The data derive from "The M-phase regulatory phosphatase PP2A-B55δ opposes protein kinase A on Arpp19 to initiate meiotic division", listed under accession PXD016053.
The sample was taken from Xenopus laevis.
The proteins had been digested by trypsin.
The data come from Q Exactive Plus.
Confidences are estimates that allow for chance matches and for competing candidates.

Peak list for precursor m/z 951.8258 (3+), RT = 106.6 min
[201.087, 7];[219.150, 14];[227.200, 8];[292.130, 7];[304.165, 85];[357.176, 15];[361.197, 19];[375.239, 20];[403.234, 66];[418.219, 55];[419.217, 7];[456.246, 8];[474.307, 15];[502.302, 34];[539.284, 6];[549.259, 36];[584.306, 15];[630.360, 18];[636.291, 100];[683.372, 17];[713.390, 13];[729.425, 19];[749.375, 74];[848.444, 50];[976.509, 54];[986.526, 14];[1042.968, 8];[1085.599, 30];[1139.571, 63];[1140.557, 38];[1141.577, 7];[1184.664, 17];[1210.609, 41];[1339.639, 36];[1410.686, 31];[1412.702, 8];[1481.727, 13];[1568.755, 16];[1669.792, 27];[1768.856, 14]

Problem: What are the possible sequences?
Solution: {"GVFVVGAVEQVVTSAAEAYQVLSMGWR": "firm, 99%"}

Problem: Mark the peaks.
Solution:
ion	m/z
internal AE	201.09
internal YQ	292.13
b3	304.17
internal VEQ	357.18
y2	361.20
a4	375.24
b4	403.23
y3	418.22
internal VEQV	456.25
a5	474.31
b5	502.30
y4	549.26
b7	630.36
y5	636.29
b8	729.43
y6	749.38
y7	848.44
y8	976.51
b10	986.53
b11	1085.60
y9	1139.57
b12	1184.66
y10	1210.61
y11	1339.64
y12	1410.69
y13	1481.73
y14	1568.76
y15	1669.79
y16	1768.86

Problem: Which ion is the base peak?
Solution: m/z 636.291 is assigned as y5, that is, the last 5 residues (SMGWR), charge 1+.

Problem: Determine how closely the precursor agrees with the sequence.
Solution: The calculated m/z comes out at 951.8250, for an error of +0.9 ppm.